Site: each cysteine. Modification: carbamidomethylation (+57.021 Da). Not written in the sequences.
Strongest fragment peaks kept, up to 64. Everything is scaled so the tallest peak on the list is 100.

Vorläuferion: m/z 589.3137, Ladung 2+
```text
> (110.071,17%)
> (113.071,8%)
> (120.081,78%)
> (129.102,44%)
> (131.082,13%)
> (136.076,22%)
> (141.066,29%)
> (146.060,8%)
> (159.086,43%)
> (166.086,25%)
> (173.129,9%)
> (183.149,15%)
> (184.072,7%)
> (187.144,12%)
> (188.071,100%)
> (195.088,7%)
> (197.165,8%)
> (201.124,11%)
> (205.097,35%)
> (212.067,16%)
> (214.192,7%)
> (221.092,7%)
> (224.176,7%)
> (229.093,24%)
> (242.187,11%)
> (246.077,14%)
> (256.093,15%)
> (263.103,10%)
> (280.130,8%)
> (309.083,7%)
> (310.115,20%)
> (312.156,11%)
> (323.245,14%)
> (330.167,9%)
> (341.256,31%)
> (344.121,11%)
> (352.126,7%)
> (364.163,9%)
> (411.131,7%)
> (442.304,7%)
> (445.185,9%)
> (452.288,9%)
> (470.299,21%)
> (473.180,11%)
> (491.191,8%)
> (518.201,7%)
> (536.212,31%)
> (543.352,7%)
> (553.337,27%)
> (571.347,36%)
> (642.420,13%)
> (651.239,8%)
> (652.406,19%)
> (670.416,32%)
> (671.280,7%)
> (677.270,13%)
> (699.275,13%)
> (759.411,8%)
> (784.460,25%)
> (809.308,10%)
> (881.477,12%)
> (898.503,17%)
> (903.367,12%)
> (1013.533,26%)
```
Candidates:
1. KLVETVNNNF (0.99)
Calculated monoisotopic mass: 1176.6139 Da; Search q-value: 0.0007; Source protein: Large ribosomal subunit protein eL8 (rpl-7A, Q966C6); Organism: Caenorhabditis elegans; Order not fixed by the main ion series: K1-L2
Peak labels: 120.08 Imm-F | 571.35 b5 | 670.42 b6 | 341.26 b3 | 553.34 b5-H2O | 784.46 b7 | 166.09 y1 | 470.30 b4 | 652.41 b6-H2O | 898.50 b8 | 323.25 b3-H2O | 642.42 a6 | 881.48 b8-NH3 | 312.16 int VET-H2O | 242.19 b2 | 263.10 y2-NH3 | 330.17 int VET | 452.29 b4-H2O | 491.19 y4-NH3 | 280.13 y2 | 442.30 a4 | 543.35 a5 | 214.19 a2 | 224.18 b2-H2O

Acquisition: The material is from Caenorhabditis elegans. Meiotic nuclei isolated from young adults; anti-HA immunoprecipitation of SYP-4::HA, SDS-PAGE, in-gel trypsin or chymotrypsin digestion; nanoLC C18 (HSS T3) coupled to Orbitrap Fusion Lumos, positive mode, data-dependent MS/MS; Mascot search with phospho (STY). The sample: strain: syp-4::ha(ie29); gfp::cosa-1(meIs8); genotype: HA-tagged SYP-4, GFP-tagged COSA-1; material: meiotic nuclei from germline; time: young adult (48 hours after L1); medium: peptone-enriched nematode growth medium with E. coli OP50; treatment: bait: anti-HA antibody (SYP-4::HA); extract: anti-HA immunoprecipitation, in-gel digestion. Digestion: chymotrypsin.